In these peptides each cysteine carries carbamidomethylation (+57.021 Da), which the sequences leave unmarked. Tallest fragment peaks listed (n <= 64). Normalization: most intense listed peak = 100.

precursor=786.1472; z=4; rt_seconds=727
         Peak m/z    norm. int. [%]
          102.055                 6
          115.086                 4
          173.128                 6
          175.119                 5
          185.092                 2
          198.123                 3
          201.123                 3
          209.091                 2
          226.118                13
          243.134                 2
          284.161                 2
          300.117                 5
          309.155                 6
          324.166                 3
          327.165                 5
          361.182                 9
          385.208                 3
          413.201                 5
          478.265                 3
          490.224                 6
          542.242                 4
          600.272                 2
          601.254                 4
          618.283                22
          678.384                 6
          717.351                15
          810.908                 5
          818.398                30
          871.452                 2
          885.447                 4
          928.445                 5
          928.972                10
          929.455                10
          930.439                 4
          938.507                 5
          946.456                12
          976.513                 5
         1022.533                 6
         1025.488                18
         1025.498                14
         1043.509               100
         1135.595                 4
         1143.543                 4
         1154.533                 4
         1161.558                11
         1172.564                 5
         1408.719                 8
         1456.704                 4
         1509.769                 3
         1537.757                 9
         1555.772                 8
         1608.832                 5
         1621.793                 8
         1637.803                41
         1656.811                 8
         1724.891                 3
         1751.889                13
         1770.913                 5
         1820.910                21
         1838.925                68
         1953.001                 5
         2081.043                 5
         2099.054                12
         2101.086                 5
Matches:
- ETSIELDVHHPPTVTLSIEPQTVQEGER - high, 99%
Modifications: none
Mass error: -0.9 ppm
Intensity explained: 70%
Backbone bonds with an ion: 14 of 27
Neutral mass: 3140.560 Da
Stretches of unproven order: E1-H10, P11-T13, I18-E19, G26-E27
Interpreted peaks: 102.06 = a1 | 173.13 = int SI-CO | 175.12 = y1 | 198.12 = int PQ-CO | 201.12 = int SI | 226.12 = int PQ | 243.13 = int IE | 300.12 = b3-H2O | 309.16 = int PQT-H2O | 327.17 = int PQT | 361.18 = y3 | 413.20 = b4-H2O | 490.22 = y4 | 542.24 = b5-H2O | 600.27 = y5-H2O | 601.25 = y5-NH3 | 618.28 = y5 | 717.35 = y6 | 818.40 = y7 | 885.45 = b16(2+) | 928.45 = y8-H2O | 928.97 = b17(2+) | 946.46 = y8 | 976.51 = b18-H2O(2+) | 1025.50 = y9-H2O | 1043.51 = y9 | 1143.54 = b10-H2O | 1154.53 = y10-H2O | 1161.56 = b10 | 1456.70 = b13 | 1537.76 = b14-H2O | 1555.77 = b14 | 1656.81 = b15 | 1751.89 = b16-H2O | 1838.93 = b17-H2O | 2081.04 = b19-H2O | 2099.05 = b19

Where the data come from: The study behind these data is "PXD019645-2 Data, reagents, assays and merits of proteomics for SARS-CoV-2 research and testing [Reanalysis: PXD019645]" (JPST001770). The peptides result from digestion with trypsin. The mass spectrometer was Orbitrap Fusion Lumos.